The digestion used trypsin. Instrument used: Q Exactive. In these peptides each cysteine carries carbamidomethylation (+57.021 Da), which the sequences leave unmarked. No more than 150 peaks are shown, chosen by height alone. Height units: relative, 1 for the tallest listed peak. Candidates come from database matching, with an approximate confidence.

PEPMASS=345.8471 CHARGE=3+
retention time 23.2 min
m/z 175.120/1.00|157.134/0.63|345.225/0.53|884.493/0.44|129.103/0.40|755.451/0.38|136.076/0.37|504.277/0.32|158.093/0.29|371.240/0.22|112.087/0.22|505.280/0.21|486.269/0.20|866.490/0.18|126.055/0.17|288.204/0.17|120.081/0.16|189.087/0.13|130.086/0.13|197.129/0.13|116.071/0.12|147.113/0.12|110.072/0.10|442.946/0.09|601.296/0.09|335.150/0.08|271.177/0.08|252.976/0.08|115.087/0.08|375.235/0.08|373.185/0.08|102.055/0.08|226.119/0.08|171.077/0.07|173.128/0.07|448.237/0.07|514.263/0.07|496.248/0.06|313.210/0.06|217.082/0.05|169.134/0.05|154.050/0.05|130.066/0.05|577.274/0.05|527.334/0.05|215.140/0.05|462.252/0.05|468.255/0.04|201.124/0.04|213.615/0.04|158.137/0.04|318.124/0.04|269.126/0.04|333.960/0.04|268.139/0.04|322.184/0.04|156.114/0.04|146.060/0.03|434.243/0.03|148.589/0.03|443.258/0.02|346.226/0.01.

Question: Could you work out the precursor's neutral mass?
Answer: 1034.519 Da [(m/z − 1.00728) × 3].

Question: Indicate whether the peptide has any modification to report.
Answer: Yes. Modification(s): oxidation on M6.

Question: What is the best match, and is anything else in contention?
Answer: SERLDM(ox)IR
Estimated confidence: confident
Other contenders: none

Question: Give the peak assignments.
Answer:
- 102.055: E immonium
- 112.087: R-NH3 immonium
- 158.093: y1-NH3
- 175.120: y1
- 189.087: a2
- 217.082: b2
- 271.177: y2-NH3
- 288.204: y2
- 371.240: y3-CH4SO
- 373.185: b3
- 468.255: b4-H2O
- 486.269: b4
- 514.263: int ERLD
- 601.296: b5
- 755.451: y6-CH4SO
- 884.493: y7-CH4SO

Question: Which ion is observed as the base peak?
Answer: The m/z 175.120 peak is y1, meaning the last residue (R), charge 1+.